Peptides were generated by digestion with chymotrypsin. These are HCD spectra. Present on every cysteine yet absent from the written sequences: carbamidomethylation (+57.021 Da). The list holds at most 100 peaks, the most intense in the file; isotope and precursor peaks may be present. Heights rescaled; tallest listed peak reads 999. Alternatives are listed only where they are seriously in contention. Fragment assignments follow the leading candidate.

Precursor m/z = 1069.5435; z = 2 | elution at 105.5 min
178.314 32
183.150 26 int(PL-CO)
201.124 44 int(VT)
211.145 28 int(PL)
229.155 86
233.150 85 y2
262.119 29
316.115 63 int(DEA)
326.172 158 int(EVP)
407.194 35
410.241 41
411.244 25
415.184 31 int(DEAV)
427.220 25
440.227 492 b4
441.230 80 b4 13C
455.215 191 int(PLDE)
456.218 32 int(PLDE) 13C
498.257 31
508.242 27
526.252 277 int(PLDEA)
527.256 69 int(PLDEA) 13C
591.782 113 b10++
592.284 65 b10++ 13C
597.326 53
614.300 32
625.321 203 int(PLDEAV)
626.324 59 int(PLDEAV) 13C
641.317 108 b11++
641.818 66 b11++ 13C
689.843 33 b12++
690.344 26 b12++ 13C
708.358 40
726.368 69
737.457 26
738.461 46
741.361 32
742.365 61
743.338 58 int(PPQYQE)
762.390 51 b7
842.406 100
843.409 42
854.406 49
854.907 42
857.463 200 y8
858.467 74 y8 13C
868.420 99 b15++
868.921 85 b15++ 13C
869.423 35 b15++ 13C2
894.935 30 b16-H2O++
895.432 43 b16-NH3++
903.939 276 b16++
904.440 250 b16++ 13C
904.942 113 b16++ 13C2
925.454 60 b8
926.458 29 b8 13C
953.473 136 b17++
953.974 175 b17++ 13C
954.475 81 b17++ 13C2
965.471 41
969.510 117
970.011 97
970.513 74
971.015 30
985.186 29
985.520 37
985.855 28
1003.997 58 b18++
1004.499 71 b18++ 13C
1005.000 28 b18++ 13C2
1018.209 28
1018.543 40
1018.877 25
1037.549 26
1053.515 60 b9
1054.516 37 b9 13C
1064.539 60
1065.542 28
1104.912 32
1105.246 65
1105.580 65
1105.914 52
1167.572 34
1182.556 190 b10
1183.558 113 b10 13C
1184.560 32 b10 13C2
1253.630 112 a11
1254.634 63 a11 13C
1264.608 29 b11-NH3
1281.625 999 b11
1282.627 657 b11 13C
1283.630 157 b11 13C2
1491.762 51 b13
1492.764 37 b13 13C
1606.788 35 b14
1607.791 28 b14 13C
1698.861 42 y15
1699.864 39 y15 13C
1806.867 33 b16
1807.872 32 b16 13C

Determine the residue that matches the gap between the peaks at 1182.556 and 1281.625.
The gap is 99.069, which matches valine (V), residue mass 99.068.

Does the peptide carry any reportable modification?
No, nothing to report.

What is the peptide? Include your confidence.
RPADPPQYQEVPLDEAVTL
Confidence: very high, 99%

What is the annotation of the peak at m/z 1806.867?
At m/z 1806.867 the ion is b16, which denotes the first 16 residues (RPADPPQYQEVPLDEA), charge 1+.

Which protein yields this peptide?
Transmembrane protein 132A (TMEM132A, Q24JP5), residues 240 to 258.

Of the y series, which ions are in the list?
y2, y8 and y15.

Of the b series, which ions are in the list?
b4, b7, b8, b9, b10, b11, b12, b13, b14, b15, b16, b17 and b18.